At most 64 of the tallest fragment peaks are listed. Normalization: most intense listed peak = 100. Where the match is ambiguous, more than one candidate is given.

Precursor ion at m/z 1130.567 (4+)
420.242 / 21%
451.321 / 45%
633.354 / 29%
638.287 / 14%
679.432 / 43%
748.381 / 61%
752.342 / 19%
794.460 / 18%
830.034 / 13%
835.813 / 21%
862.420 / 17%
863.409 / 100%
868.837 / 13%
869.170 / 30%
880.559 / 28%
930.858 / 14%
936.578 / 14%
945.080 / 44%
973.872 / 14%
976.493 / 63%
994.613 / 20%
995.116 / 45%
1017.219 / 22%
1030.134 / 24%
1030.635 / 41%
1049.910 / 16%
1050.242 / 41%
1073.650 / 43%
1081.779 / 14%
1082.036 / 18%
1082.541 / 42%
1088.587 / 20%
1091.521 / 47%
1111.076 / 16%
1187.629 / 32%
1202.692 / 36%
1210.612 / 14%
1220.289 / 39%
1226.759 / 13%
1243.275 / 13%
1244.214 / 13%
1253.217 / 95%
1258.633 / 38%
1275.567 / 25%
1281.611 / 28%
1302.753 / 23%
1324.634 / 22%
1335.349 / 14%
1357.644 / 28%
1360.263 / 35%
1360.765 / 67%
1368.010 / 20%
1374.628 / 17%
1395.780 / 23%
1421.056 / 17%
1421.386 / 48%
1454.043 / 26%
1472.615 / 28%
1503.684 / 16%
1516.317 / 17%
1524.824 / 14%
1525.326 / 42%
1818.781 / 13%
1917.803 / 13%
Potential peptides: {"[+304.2071]-NNVDDLDS[+79.9663]DVEEADVTEESAVETK[+304.2071]K[+304.2071]DEVK[+304.2071]": "secure"}
Modifications: a TMTpro tag on the N-terminus, phosphorylation on S8, a TMTpro tag on K24, a TMTpro tag on K25 and a TMTpro tag on K29; Molecular formula: C163[13C]28H313N38[15N]8O75P; Calculated mass: 4518.2532 Da; Intensity explained: 49%; Backbone bonds with an ion: 19 of 28; Source protein: Early transcribed membrane protein 5 (PF3D7_0532100, A0A5K1K7X4); Position in protein: 145-173; Precursor neutral mass: 4518.239 Da; Residues the ladder does not order: N1-D5, L6-D9, E27-V28
Labelled peaks:
451.321  y(1)
679.432  y(3)
794.460  y(4)
1226.759  y(5)
830.034  y(6)^2+
880.559  y(7)^2+
945.080  y(8)^2+
994.613  y(9)^2+
1030.134  y(10)^2+
1073.650  y(11)^2+
1202.692  y(13)^2+
1253.217  y(14)^2+
835.813  y(14)^3+
1302.753  y(15)^2+
868.837  y(15)^3+
1360.263  y(16)^2+
1395.780  y(17)^2+
930.858  y(17)^3+
973.872  y(18)^3+
1524.824  y(19)^2+
1049.910  y(20)^3+
862.420  b(5)
1244.214  y(14)-H2O^2+
1516.317  y(19)-NH3^2+
869.170  y(15)^3+ 13C
995.116  y(9)^2+ 13C
1030.635  y(10)^2+ 13C
1050.242  y(20)^3+ 13C
1360.765  y(16)^2+ 13C
1525.326  y(19)^2+ 13C

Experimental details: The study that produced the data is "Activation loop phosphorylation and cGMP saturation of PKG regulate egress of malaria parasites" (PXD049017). The sample was sourced from Plasmodium falciparum 3D7. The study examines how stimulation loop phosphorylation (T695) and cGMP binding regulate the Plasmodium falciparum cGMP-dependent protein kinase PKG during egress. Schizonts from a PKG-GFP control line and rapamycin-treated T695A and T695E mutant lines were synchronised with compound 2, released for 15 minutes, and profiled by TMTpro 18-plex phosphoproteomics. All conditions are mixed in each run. The sample: strain: 3D7; material: schizonts; treatment: compound 2 for 2 h then washout for 15 min; extract: phosphopeptides (SMOAC TiO2 and Fe-NTA), high pH reversed-phase fraction; tmt mix: PKG-GFP control, pkg T695A and pkg T695E lines (rapamycin treated), 3 biological x 2 technical replicates; fraction: 4. Digestion protease: trypsin. Fragmentation was carried out by CID, with Orbitrap Eclipse as the instrument.